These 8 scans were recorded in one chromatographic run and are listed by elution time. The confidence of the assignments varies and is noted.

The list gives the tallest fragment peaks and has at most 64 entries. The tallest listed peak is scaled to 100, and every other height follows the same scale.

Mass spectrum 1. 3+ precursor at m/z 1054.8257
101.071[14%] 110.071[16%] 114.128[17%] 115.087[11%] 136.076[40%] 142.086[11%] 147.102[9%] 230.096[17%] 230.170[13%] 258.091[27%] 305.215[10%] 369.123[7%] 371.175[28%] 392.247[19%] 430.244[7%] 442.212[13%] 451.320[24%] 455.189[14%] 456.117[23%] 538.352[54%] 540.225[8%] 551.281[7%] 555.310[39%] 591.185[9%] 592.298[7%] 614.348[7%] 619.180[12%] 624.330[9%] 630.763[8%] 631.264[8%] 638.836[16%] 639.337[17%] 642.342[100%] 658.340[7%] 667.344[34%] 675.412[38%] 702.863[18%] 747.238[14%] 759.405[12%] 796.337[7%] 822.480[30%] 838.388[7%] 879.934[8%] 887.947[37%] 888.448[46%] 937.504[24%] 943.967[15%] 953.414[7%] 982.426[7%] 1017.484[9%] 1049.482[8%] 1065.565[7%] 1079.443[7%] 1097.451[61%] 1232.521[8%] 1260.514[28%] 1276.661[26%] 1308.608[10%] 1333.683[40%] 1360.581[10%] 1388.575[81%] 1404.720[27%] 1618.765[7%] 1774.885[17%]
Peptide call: [+304.2071]-SYSPY[+79.9663]DYQPC[+57.0215]LAGPNQDFHSK[+304.2071], probability 0.98
Elemental formula: C126[13C]14H203N30[15N]4O45PS; Taxon: Homo sapiens; Precursor neutral mass: 3161.455 Da; Residues the ladder does not order: P4-Y5, P9-C10, P14-N15
Ions assigned: imm Q 101.07; imm H 110.07; imm Y 136.08; internal PC[+57.0215]-CO 230.10; internal PC[+57.0215] 258.09; cleaved tag 305.22; internal PC[+57.0215]L 371.18; b1 392.25; internal PC[+57.0215]LA 442.21; y1 451.32; internal PNQD 455.19; internal PY[+79.9663]D 456.12; y2 538.35; b2 555.31; internal YSPY[+79.9663] 591.19; a3 614.35; internal PY[+79.9663]DY 619.18; b3-H2O 624.33; y8(2+) 638.84; y8(2+) M+1 639.34; b3 642.34; y9-H2O(2+) 658.34; y9(2+) 667.34; y3 675.41; y10(2+) 702.86; internal PY[+79.9663]DYQ 747.24; y11(2+) 759.41; y4 822.48; y13(2+) 887.95; y13(2+) M+1 888.45; y5 937.50; b5 982.43; y6 1065.57; b6-H2O 1079.44; b6 1097.45; a7 1232.52; b7 1260.51; y8 1276.66; y9 1333.68; a8 1360.58; b8 1388.58; y10 1404.72; y13 1774.89

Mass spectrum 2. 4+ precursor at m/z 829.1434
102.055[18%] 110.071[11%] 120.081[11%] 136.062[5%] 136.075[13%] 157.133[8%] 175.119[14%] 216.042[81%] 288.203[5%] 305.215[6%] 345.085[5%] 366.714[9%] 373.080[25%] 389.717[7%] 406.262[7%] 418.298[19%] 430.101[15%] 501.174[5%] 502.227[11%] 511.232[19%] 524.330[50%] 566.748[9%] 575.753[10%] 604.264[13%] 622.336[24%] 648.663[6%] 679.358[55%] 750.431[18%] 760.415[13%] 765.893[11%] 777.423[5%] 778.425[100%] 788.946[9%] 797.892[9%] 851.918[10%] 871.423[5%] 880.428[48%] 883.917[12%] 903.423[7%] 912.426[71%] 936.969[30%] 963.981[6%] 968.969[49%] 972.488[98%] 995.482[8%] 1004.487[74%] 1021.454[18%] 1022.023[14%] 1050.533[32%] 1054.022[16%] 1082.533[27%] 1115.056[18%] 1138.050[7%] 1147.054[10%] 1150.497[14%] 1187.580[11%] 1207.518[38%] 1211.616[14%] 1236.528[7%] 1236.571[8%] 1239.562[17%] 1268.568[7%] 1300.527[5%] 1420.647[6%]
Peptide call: [+304.2071]-TTDGVY[+79.9663]EGVAIGGDRYPGSTFM[+15.9949]DHVLR, probability 0.98
Elemental formula: C135[13C]7H219N36[15N]2O49PS; Taxon: Homo sapiens; Precursor neutral mass: 3312.544 Da; Residues the ladder does not order: T2-D3, G13-D14, R15-D23, H24-V25
Ions assigned: imm E 102.06; imm H 110.07; imm F 120.08; imm Y 136.08; y1 175.12; imm Y(ph) 216.04; y2 288.20; cleaved tag 305.22; internal Y[+79.9663]E-CO 345.09; internal Y[+79.9663]E 373.08; b1 406.26; internal Y[+79.9663]EG 430.10; y4 524.33; b3 622.34; b4 679.36; a5 750.43; b5-H2O 760.42; y13-CH4SO(2+) 765.89; b5 778.43; y13(2+) 797.89; y15-CH4SO(2+) 851.92; y16-CH4SO(2+) 880.43; y15(2+) 883.92; y16-H2O(2+) 903.42; y16(2+) 912.43; y17-CH4SO(2+) 936.97; y17(2+) 968.97; y18-CH4SO(2+) 972.49; y18-H2O(2+) 995.48; y18(2+) 1004.49; b6 1021.45; y19-CH4SO(2+) 1022.02; y20-CH4SO(2+) 1050.53; y19(2+) 1054.02; y20(2+) 1082.53; y21-CH4SO(2+) 1115.06; y21-H2O(2+) 1138.05; y21(2+) 1147.05; b7 1150.50; b8 1207.52; y11-CH4SO 1211.62; y22-CH4SO(2+) 1236.57; y22(2+) 1268.57

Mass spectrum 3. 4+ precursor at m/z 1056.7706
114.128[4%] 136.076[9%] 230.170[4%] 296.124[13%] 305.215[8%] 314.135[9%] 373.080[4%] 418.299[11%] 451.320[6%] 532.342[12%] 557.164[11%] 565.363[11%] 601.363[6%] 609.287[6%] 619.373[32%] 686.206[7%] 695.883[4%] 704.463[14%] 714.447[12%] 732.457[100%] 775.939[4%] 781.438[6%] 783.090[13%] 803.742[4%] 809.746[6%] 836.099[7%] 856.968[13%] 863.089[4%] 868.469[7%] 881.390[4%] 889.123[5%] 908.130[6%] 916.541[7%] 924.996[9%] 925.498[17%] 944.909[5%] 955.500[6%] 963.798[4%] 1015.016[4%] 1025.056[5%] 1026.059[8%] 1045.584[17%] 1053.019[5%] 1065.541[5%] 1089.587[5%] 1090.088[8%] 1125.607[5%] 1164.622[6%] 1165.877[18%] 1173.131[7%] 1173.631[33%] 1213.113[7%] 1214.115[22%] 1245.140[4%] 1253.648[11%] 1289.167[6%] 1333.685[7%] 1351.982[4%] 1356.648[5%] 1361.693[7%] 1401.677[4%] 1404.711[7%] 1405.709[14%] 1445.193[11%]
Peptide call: [+304.2071]-LNSLPSEY[+79.9663]ESGSAC[+57.0215]PAQTVHYRPINLSSSENK[+304.2071], probability 0.65; [+304.2071]-LNSLPSEYES[+79.9663]GSAC[+57.0215]PAQTVHYRPINLSSSENK[+304.2071], probability 0.10; [+304.2071]-LNSLPSEYESGS[+79.9663]AC[+57.0215]PAQTVHYRPINLSSSENK[+304.2071], probability 0.10
Taxon: Homo sapiens; Precursor neutral mass: 4223.053 Da
Ions assigned, assuming the first: imm Y 136.08; internal PSE-H2O 296.12; cleaved tag 305.22; internal PSE 314.14; internal EY[+79.9663] 373.08; b1 418.30; y1 451.32; b2 532.34; internal PSEY[+79.9663] 557.16; y2 565.36; b3-H2O 601.36; b3 619.37; internal PSEY[+79.9663]E 686.21; a4 704.46; b4-H2O 714.45; b4 732.46; y4 781.44; y5 868.47; b6 916.54; y13(2+) 925.00; y13(2+) M+1 925.50; y6 955.50; y15(2+) 1025.06; b7 1045.58; y8-H2O 1164.62; y18(2+) 1173.13

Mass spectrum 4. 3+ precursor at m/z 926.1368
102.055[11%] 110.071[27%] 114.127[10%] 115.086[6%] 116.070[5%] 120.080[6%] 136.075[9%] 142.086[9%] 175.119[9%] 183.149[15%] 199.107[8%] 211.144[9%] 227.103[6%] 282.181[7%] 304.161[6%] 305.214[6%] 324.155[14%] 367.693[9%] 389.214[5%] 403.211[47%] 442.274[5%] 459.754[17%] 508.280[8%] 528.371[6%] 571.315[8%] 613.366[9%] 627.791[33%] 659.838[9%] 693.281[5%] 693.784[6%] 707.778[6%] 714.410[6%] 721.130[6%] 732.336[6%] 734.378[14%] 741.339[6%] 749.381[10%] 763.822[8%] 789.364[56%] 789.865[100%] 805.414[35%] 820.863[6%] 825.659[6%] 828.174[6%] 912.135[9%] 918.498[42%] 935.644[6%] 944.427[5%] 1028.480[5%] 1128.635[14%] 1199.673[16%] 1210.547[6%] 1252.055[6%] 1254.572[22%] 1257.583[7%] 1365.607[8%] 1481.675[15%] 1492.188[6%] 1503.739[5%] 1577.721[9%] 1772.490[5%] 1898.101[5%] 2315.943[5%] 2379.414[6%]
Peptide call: [+304.2071]-HEYALPLAPPEPEY[+79.9663]ATPIVER, probability 0.99
Elemental formula: C119[13C]7H192N27[15N]2O39P; Taxon: Homo sapiens; Precursor neutral mass: 2775.389 Da; Residues the ladder does not order: P9-E11, P12-E13, Y14-A15, P17-V19
Ions assigned: imm E 102.06; imm H 110.07; imm Y 136.08; y1 175.12; internal LP-CO 183.15; internal TP 199.11; internal LP 211.14; internal PE 227.10; internal ALP 282.18; y2 304.16; cleaved tag 305.21; internal PPE 324.16; b3(2+) 367.69; b4(2+) 403.21; b1 442.27; b5(2+) 459.75; b6(2+) 508.28; b2 571.32; y5 613.37; y10(2+) 627.79; y6 714.41; b3 734.38; y13(2+) 789.36; y13(2+) M+1 789.87; b4 805.41; b5 918.50; y8 1028.48; b7 1128.64; b8 1199.67; y10 1254.57; y11-H2O 1365.61; y13 1577.72

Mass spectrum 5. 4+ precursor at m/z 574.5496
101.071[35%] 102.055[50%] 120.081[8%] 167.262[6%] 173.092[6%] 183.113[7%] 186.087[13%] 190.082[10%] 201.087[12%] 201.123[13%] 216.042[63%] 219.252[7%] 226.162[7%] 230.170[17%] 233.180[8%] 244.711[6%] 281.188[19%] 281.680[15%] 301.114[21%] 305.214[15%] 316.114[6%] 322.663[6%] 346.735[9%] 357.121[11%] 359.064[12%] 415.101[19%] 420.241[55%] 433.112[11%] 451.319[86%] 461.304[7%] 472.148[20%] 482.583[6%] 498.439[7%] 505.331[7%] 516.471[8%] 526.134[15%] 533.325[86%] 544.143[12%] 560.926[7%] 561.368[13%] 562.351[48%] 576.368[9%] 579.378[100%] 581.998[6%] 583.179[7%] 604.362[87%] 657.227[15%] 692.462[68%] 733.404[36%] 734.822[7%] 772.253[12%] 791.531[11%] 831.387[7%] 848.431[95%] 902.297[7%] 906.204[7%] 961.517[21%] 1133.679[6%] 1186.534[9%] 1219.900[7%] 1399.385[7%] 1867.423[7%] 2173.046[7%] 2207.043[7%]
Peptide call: [+304.2071]-DLAEDLY[+79.9663]DGQVLQK[+304.2071], probability 0.99
Elemental formula: C86[13C]14H162N19[15N]4O35P; Taxon: Homo sapiens; Precursor neutral mass: 2294.169 Da; Residues the ladder does not order: Y7-Q10
Ions assigned: imm Q 101.07; imm E 102.06; internal AE-CO 173.09; internal GQ 186.09; internal AE 201.09; imm Y(ph) 216.04; y1(2+) 226.16; y2-NH3(2+) 281.68; internal DGQ 301.11; cleaved tag 305.21; internal AED 316.11; y3(2+) 346.74; internal LY[+79.9663] 357.12; internal Y[+79.9663]D 359.06; b1 420.24; y1 451.32; internal DLY[+79.9663] 472.15; a2 505.33; b2 533.33; internal Y[+79.9663]DGQ 544.14; y2-H2O 561.37; y2-NH3 562.35; a3 576.37; y2 579.38; b3 604.36; y3 692.46; b4 733.40; y4 791.53; b5 848.43; b6 961.52; b7-H2O 1186.53

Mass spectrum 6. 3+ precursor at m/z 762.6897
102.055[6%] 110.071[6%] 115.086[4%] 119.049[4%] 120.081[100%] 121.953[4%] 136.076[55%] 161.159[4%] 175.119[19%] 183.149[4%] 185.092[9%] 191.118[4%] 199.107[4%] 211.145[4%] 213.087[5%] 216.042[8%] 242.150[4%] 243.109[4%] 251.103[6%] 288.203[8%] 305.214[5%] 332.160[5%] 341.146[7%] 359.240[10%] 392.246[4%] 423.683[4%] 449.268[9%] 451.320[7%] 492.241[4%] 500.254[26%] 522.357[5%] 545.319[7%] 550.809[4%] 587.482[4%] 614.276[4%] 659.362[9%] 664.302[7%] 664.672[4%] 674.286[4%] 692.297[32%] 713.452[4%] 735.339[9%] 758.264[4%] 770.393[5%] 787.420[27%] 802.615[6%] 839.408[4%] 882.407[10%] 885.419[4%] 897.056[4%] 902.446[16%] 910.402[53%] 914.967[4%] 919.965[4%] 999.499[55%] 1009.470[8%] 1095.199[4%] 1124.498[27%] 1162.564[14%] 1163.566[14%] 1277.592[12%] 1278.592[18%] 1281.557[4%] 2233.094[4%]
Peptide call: [+304.2071]-SGY[+79.9663]AFVDYPDQNWAIR, probability 0.99
Elemental formula: C96[13C]7H146N23[15N]2O32P; Taxon: Homo sapiens; Precursor neutral mass: 2285.047 Da; Residues the ladder does not order: A4-F5
Ions assigned: imm F 120.08; imm Y 136.08; y1 175.12; internal PD-CO 185.09; internal PD 213.09; imm Y(ph) 216.04; internal QN 243.11; y2 288.20; cleaved tag 305.21; internal PDQ 341.15; y3 359.24; b1 392.25; b2 449.27; y8(2+) 500.25; y4 545.32; y5 659.36; a3 664.30; b3-H2O 674.29; b3 692.30; y6-NH3 770.39; y6 787.42; a5 882.41; y7-NH3 885.42; y7 902.45; b5 910.40; y8 999.50; b6 1009.47; b7 1124.50; y9 1162.56; y9 M+1 1163.57; y10 1277.59; y10 M+1 1278.59

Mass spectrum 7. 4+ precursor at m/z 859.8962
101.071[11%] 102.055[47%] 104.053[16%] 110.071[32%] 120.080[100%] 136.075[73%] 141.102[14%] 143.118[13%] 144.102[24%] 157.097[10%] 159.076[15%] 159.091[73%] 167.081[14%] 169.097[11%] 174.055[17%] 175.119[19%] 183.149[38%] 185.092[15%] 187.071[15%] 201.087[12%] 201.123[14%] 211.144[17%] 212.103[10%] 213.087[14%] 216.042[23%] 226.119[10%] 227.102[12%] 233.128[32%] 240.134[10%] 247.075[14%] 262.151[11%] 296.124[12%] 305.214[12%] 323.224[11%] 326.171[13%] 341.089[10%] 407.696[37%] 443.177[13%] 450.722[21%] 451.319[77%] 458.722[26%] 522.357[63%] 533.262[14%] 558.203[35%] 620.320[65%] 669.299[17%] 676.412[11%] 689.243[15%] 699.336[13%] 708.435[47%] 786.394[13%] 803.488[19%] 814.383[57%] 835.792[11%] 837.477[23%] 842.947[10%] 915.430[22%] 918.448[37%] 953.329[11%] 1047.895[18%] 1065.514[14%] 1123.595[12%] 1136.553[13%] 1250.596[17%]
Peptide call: [+304.2071]-EADPSNFANFSAY[+79.9663]PSEEDMIEWAK[+304.2071], probability 0.85
Elemental formula: C138[13C]14H221N30[15N]4O52PS; Taxon: Homo sapiens; Precursor neutral mass: 3435.556 Da; Residues the ladder does not order: E1-D3, P4-N6, F10-I20
Ions assigned: imm E 102.06; imm M 104.05; imm F 120.08; imm Y 136.08; internal PS-CO 157.10; internal SA 159.08; imm W 159.09; internal PS-H2O 167.08; internal PS 185.09; internal AD 187.07; internal DP 213.09; imm Y(ph) 216.04; internal DM 247.08; cleaved tag 305.21; internal Y[+79.9663]P 341.09; internal PSEE 443.18; y1 451.32; y2 522.36; internal PSEED 558.20; b3 620.32; internal PSEEDM 689.24; y3 708.44; b5-H2O 786.39; y4 837.48; b6 918.45; b7 1065.51; b8 1136.55; b9 1250.60

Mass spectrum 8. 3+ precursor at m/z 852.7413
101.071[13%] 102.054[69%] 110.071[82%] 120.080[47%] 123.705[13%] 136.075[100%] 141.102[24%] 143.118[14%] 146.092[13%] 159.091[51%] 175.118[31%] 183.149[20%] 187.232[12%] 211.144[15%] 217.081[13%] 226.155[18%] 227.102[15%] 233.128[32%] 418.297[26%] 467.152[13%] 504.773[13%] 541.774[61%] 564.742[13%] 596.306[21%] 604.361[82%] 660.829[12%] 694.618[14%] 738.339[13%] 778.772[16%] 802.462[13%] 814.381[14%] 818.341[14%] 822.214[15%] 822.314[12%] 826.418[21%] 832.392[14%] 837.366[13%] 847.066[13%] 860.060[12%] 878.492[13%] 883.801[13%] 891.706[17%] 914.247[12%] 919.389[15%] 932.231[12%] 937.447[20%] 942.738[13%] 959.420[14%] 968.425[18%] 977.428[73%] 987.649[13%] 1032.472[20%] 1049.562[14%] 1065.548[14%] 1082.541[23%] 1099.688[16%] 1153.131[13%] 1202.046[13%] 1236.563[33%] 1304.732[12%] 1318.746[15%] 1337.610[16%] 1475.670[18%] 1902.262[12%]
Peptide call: [+304.2071]-IADPEHDHTGFLTEY[+79.9663]VATR, probability 0.99
Elemental formula: C104[13C]7H168N27[15N]2O38P; Taxon: Homo sapiens; Precursor neutral mass: 2555.202 Da; Residues the ladder does not order: A2-D3, P4-D7, G10-F11, E14-T18
Ions assigned: imm E 102.05; imm H 110.07; imm F 120.08; imm Y 136.08; y1 175.12; internal PE 227.10; b1 418.30; b7(2+) 541.77; b3 604.36; b9(2+) 660.83; y6 818.34; p-NH3(3+) 847.07; y7 919.39; y8 1032.47; b7 1082.54; y10 1236.56; y11 1337.61

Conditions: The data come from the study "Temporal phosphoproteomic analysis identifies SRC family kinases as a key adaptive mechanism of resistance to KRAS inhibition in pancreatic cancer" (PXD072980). The biological material was derived from Homo sapiens. Tryptic peptides TMT-labelled and pooled; phosphotyrosine immunoprecipitation (4G10, PT66) then Fe-NTA cleanup; C18 capillary nanoLC, DDA on Orbitrap Exploris 480; crude total peptides run on Q Exactive Plus for channel normalisation. The sample: material: pancreatic cancer cells. Digestion enzyme: trypsin. These are HCD spectra acquired on Orbitrap Exploris 480.